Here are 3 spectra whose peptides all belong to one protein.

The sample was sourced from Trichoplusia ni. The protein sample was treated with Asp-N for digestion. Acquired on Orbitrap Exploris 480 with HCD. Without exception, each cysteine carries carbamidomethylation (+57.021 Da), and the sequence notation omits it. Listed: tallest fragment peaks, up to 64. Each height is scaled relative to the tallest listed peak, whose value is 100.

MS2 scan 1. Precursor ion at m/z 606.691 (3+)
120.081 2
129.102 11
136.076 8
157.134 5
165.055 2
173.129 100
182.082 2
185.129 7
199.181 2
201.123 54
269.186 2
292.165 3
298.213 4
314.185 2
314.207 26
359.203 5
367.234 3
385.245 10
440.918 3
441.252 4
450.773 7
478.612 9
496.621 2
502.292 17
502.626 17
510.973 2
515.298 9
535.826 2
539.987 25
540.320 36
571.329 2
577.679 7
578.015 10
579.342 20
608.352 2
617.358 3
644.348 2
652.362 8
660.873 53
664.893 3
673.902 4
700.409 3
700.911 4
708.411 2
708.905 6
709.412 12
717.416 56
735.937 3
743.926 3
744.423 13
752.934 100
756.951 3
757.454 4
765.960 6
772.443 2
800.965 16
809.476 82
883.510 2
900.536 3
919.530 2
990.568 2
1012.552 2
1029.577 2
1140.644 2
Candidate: SLLALYKEKKERPRS (confident, 99%)
Labelled peaks:
| m/z | ion |
|---|---|
| 359.203 | y3 |
| 644.348 | y5 |
| 772.443 | y6 |
| 900.536 | y7 |
| 450.773 | y7(2+) |
| 1029.577 | y8 |
| 579.342 | y9(2+) |
| 660.873 | y10(2+) |
| 717.416 | y11(2+) |
| 752.934 | y12(2+) |
| 502.292 | y12(3+) |
| 809.476 | y13(2+) |
| 539.987 | y13(3+) |
| 577.679 | y14(3+) |
| 201.123 | b2 |
| 314.207 | b3 |
| 385.245 | b4 |
| 883.510 | y7-17 |
| 1012.552 | y8-17 |
| 1140.644 | y9-17 |
| 652.362 | y10-17(2+) |
| 708.411 | y11-18(2+) |
| 708.905 | y11-17(2+) |
| 743.926 | y12-18(2+) |
| 744.423 | y12-17(2+) |
| 800.965 | y13-17(2+) |
| 367.234 | b4-18 |
| 173.129 | a2 |
| 157.134 | internal LA-28 |
| 185.129 | internal LA |
| 292.165 | internal YK |
| 298.213 | internal LLA |
| 136.076 | imm. Y |
| 502.626 | y12(3+) iso1 |
| 540.320 | y13(3+) iso1 |
| 578.015 | y14(3+) iso1 |

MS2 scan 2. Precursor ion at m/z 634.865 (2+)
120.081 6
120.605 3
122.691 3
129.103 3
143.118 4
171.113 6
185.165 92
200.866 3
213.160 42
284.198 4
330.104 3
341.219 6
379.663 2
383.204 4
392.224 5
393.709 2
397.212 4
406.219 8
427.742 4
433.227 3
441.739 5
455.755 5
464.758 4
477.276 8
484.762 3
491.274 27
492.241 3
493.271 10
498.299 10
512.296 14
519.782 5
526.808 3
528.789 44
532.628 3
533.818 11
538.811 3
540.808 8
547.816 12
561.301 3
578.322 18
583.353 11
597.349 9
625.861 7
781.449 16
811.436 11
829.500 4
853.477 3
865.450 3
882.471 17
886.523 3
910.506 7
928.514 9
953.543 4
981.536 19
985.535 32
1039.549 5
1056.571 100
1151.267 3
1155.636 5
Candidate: LVAGFGRKGHAVG (confident, 99%)
Labelled peaks:
| m/z | ion |
|---|---|
| 383.204 | y4 |
| 781.449 | y8 |
| 928.514 | y9 |
| 464.758 | y9(2+) |
| 985.535 | y10 |
| 493.271 | y10(2+) |
| 1056.571 | y11 |
| 528.789 | y11(2+) |
| 1155.636 | y12 |
| 578.322 | y12(2+) |
| 213.160 | b2 |
| 284.198 | b3 |
| 341.219 | b4 |
| 829.500 | b8 |
| 886.523 | b9 |
| 512.296 | b10(2+) |
| 547.816 | b11(2+) |
| 597.349 | b12(2+) |
| 484.762 | y10-17(2+) |
| 1039.549 | y11-17 |
| 538.811 | b11-18(2+) |
| 185.165 | a2 |
| 625.861 | precursor-18(2+) |
| 143.118 | internal VA-28 |
| 171.113 | internal VA |
| 120.081 | imm. F |

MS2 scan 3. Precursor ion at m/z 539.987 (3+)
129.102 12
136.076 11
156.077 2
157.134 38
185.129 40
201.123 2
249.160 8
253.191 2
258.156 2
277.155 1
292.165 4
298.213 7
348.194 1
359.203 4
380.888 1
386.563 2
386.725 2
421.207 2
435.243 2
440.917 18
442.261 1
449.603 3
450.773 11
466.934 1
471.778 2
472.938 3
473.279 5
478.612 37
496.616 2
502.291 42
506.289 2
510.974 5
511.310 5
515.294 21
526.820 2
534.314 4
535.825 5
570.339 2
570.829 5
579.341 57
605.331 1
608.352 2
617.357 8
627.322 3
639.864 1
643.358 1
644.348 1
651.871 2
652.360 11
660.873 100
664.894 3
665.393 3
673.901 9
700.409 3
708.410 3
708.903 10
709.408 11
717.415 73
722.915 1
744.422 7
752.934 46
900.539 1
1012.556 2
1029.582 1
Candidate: LALYKEKKERPRS (confident, 99%)
Labelled peaks:
| m/z | ion |
|---|---|
| 359.203 | y3 |
| 258.156 | y4(2+) |
| 644.348 | y5 |
| 386.725 | y6(2+) |
| 900.539 | y7 |
| 450.773 | y7(2+) |
| 1029.582 | y8 |
| 515.294 | y8(2+) |
| 579.341 | y9(2+) |
| 660.873 | y10(2+) |
| 440.917 | y10(3+) |
| 717.415 | y11(2+) |
| 478.612 | y11(3+) |
| 752.934 | y12(2+) |
| 502.291 | y12(3+) |
| 185.129 | b2 |
| 298.213 | b3 |
| 627.322 | y5-17 |
| 442.261 | y7-17(2+) |
| 1012.556 | y8-17 |
| 506.289 | y8-18(2+) |
| 570.339 | y9-18(2+) |
| 570.829 | y9-17(2+) |
| 651.871 | y10-18(2+) |
| 652.360 | y10-17(2+) |
| 708.410 | y11-18(2+) |
| 708.903 | y11-17(2+) |
| 744.422 | y12-17(2+) |
| 700.409 | b6-18 |
| 157.134 | a2 |
| 534.314 | precursor-17(3+) |
| 249.160 | internal LY-28 |
| 277.155 | internal LY |
| 292.165 | internal YK |
| 348.194 | internal ALY |
| 421.207 | internal YKE |
| 136.076 | imm. Y |
| 709.408 | y11-17(2+) iso1 |

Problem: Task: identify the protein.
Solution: Small ribosomal subunit protein uS12 (LOC113494599, A0A7E5VKI7).

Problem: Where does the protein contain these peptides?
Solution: LVAGFGRKGHAVG (101-113), SLLALYKEKKERPRS (129-143), LALYKEKKERPRS (131-143).

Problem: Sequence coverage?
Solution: Coverage by residue: 28 of 143 (20%).